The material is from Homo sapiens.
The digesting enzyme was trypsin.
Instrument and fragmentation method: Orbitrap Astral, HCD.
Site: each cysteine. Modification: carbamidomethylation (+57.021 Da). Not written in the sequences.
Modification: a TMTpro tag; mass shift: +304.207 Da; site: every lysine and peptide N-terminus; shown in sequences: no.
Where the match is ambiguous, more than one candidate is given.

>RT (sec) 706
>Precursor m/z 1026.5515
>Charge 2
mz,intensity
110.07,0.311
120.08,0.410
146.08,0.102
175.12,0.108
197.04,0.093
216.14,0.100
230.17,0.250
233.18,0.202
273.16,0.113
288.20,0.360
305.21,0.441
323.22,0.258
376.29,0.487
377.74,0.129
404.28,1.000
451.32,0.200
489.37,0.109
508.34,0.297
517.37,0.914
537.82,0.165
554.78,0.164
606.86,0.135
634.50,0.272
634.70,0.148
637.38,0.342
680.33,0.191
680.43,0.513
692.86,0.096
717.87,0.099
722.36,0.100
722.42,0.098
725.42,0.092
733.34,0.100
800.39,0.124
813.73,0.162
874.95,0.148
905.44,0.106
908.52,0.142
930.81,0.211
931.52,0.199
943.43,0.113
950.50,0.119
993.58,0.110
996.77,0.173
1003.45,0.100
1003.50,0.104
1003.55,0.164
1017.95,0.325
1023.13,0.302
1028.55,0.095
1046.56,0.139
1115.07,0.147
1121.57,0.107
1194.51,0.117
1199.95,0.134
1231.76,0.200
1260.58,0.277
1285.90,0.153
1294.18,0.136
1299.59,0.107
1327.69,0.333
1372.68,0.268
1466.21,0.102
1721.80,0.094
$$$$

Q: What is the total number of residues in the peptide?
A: 12 residues in total.

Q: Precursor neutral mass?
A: The m/z less the proton mass (1.00728), all multiplied by 2, is 2051.088 Da.

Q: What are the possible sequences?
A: VLYPNDN(deam)FFEGK
Match probability: 95%

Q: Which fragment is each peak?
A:
  120.08 imm(F)
  305.21 tag ion
  376.29 a1
  404.28 b1
  451.32 y1
  489.37 a2
  508.34 y2
  517.37 b2
  637.38 y3
  680.43 b3
  931.52 y5
  1028.55 y6-18
  1046.56 y6
  1121.57 b7
  1372.68 y9

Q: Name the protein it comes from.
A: Glycogen phosphorylase, brain form (PYGB, P11216), residues 279 to 290; the same sequence is also encoded elsewhere (other genes: 3).

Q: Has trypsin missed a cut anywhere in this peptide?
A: Zero missed sites.